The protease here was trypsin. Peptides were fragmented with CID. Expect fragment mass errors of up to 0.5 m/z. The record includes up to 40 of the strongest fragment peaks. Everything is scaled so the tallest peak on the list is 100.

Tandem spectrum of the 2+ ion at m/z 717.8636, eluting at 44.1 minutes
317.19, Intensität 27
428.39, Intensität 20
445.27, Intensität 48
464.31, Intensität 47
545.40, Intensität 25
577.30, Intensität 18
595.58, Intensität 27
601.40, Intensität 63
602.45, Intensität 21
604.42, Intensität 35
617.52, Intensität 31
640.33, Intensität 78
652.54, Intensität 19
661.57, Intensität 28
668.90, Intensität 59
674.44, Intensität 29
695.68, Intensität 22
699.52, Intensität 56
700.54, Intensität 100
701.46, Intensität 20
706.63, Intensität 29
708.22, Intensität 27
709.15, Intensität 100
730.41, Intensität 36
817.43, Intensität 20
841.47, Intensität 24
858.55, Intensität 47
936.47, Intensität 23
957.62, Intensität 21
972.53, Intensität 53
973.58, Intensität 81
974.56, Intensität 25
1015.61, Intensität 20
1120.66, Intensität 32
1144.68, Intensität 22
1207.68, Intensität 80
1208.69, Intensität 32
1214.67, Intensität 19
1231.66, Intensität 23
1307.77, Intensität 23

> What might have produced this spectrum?
1) LNSFDQEGVQLGK (near certain)

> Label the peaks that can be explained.
mz,ion
317.19,y3
428.39,y4-17
445.27,y4 or b4-17
577.30,b5
595.58,y11-18^2
601.40,y6
602.45,y6 M+1
604.42,y11^2
652.54,y12-18^2
661.57,y12^2
709.15,p-18^2
730.41,y7
817.43,b7-17
841.47,y8-17
858.55,y8
972.53,b9-18
973.58,y9
974.56,y9 M+1
1120.66,y10
1207.68,y11
1208.69,y11 M+1
1214.67,b11-17
1231.66,b11